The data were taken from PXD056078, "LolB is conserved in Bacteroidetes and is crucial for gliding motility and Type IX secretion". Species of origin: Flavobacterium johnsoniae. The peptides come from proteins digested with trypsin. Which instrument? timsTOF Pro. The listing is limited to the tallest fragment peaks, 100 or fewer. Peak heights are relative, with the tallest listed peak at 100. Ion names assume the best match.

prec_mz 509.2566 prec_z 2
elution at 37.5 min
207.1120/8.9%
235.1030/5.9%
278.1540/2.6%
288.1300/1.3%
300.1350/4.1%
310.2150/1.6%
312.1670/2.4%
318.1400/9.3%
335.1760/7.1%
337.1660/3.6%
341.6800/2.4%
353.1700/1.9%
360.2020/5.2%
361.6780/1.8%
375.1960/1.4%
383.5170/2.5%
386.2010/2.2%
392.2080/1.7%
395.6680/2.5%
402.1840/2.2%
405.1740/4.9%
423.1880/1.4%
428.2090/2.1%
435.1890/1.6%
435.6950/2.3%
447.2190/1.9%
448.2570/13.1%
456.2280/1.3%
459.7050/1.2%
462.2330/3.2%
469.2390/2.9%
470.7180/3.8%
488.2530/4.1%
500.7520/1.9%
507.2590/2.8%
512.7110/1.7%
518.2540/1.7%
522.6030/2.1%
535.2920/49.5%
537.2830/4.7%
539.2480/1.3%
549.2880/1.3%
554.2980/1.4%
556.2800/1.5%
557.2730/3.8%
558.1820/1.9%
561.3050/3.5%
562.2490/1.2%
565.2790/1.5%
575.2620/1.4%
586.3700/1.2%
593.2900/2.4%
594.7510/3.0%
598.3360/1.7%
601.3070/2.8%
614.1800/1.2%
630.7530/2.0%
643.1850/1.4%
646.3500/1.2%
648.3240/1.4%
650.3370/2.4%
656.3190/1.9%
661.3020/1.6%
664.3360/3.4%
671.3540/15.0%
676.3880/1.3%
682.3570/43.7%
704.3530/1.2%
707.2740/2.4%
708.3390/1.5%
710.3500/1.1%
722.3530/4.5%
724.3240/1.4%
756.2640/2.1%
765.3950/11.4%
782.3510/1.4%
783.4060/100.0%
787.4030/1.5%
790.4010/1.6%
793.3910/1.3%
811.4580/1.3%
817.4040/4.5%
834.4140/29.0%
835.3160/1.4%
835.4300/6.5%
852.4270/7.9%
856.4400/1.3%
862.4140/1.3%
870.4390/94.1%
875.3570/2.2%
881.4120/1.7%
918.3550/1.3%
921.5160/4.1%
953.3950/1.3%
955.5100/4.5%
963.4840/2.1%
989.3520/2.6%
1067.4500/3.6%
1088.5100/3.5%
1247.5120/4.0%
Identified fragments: 207.1120: a2; 278.1540: y2; 318.1400: b3-H2O; 335.1760: y3; 341.6800: y6 2+; 392.2080: y7 2+; 423.1880: internal-STFS; 448.2570: y4; 500.7520: precursor-NH3 2+; 535.2920: y5; 682.3570: y6; 722.3530: b7-H2O; 765.3950: y7-H2O; 783.4060: y7; 852.4270: y8-H2O; 870.4390: y8
Best hit: FSTFSLGMK, high
Intensity explained: 60%
Bonds covered: 7 of 8
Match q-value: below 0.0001
Neutral mass: 1016.499 Da
Residues whose order the peaks leave open: M8-K9